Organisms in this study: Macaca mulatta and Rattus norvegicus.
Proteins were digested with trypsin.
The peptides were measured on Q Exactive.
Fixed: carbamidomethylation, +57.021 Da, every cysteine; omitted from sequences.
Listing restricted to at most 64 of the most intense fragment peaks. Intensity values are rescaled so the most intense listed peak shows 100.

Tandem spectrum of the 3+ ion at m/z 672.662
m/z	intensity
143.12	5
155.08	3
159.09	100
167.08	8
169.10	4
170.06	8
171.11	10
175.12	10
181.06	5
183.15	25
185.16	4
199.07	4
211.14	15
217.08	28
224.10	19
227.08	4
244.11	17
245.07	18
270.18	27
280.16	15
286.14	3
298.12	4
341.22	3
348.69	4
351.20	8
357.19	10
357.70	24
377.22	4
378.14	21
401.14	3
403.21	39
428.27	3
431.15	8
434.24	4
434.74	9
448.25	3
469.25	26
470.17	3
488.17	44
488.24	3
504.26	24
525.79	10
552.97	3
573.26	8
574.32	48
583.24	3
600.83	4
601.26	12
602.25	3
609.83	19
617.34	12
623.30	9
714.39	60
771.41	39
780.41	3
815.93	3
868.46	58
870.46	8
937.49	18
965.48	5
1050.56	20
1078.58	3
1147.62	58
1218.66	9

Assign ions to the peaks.
143.12 internal GL-CO
155.08 internal PG
159.09 immonium W
169.10 internal AP
171.11 internal GL
175.12 y(1)
183.15 internal PI-CO
211.14 internal PI
217.08 a(2)
244.11 internal WG
245.07 b(2)
270.18 internal GLV
341.22 internal GLVA
348.69 y(6)-H2O^2
357.19 internal WGL
357.70 y(6)^2
378.14 internal PIS(ph)
403.21 y(3)
431.15 b(3)
434.74 y(8)^2
469.25 y(9)-H3PO4^2
470.17 b(4)-H2O
488.17 b(4)
504.26 y(4)
525.79 y(10)-H3PO4^2
573.26 a(5)
574.32 y(11)-H3PO4^2
583.24 b(5)-H2O
601.26 b(5)
609.83 y(12)-H3PO4^2
617.34 y(5)
623.30 y(11)^2
714.39 y(6)
771.41 y(7)
868.46 y(8)
937.49 y(9)-H3PO4
1050.56 y(10)-H3PO4
1147.62 y(11)-H3PO4
1218.66 y(12)-H3PO4

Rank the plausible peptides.
1) DEWGLVAPIS(ph)PGPLTPMR (0.99)

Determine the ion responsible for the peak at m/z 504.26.
That peak, m/z 504.26, is y(4): the last 4 residues (TPMR), charge 1+.

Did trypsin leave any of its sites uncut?
None were missed.